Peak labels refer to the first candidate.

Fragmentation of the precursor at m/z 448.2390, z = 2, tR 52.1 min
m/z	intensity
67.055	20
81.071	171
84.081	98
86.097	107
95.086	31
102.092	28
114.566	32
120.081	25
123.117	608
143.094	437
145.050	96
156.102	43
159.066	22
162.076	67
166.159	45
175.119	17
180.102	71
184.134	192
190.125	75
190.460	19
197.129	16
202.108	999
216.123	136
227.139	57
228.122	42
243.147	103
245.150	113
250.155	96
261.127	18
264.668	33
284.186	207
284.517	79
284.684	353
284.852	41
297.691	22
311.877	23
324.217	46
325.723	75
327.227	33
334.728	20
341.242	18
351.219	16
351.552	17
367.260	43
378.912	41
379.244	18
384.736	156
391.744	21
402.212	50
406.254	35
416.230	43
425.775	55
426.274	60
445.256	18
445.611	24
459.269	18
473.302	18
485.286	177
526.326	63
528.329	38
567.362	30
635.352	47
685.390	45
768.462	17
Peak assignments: 175.119: y1 +R; 635.352: y5; 261.127: b2 +IM[+15.9949]; 197.129: b2-CH4SO; 86.097: imm. L/I; 120.081: imm. F
Sequence: IM[+15.9949]LEFAR
Confidence: 0.80
Measured neutral mass: 894.463 Da

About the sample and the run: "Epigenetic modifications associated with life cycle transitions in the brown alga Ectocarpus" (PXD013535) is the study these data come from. organism=Ectocarpus siliculosus. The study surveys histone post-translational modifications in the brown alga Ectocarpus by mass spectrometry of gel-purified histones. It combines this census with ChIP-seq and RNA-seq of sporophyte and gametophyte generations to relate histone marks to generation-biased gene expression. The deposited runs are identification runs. Recorded for this sample: strain: Ec32; material: histones from isolated nuclei; extract: acid-extracted histones, SDS-PAGE gel band, protease digest. enzyme=trypsin. Fragment spectra were generated by HCD and measured on Q Exactive HF-X.